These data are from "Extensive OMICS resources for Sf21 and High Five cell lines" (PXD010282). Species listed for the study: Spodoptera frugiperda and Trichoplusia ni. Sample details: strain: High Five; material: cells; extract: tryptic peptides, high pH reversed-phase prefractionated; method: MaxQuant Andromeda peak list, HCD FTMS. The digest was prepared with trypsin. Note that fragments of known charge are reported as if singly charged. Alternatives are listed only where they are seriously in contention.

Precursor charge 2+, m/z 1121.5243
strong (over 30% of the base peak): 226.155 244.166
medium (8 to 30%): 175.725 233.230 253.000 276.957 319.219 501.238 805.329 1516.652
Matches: {"(pyro)-QLFEPKPVDDDDETDATVPK": "60%"}
Observed mass: 2241.034 Da
Peak identities: 244.17: y2, 1516.65: y14, 501.24: b4, 226.16: y2-H2O